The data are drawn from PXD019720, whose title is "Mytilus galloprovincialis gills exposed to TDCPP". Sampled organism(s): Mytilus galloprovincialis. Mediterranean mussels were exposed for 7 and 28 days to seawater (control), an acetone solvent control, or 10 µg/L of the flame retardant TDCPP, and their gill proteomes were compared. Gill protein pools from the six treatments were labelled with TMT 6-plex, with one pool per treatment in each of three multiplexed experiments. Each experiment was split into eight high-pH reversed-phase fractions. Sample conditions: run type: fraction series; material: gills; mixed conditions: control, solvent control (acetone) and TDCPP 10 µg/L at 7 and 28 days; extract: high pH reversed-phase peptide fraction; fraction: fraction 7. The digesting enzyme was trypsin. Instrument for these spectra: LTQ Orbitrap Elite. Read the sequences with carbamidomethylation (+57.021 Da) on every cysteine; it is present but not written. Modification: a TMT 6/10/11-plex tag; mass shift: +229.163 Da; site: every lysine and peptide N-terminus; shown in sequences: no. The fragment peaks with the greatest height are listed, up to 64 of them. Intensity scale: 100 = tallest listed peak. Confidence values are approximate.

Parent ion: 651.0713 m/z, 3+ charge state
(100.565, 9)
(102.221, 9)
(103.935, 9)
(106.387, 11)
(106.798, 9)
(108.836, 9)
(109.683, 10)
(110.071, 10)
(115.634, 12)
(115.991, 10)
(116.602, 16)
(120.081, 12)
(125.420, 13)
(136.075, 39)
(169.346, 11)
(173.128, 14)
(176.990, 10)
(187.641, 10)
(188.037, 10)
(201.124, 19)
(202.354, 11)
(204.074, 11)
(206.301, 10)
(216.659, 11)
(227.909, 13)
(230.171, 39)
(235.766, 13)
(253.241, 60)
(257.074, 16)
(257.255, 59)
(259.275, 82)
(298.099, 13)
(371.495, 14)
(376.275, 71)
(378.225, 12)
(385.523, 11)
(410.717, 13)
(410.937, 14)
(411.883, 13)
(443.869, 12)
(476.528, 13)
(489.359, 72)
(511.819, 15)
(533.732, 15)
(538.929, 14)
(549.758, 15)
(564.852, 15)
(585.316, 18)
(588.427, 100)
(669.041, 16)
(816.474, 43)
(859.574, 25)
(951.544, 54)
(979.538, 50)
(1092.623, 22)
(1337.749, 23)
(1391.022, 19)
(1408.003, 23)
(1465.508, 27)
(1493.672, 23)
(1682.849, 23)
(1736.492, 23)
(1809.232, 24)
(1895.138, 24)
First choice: RTDLTYIATVVLK
Est. probability: 0.99
Modifications: only the fixed ones
Theoretical neutral mass: 1950.1919 Da
Mass error: +0.1 ppm
Source protein: Dynein heavy chain, axonemal (MGAL_10B002493, A0A8B6FN07)
Species: Mytilus galloprovincialis
Order taken from the database: R1-T5, A8-V10
Peak labels: imm Y 136.08, whole tag 230.17, y_1 376.28, y_2 489.36, b_3-NH3 585.32, y_3 588.43, b_5 816.47, y_6 859.57, a_6 951.54, b_6 979.54, b_7 1092.62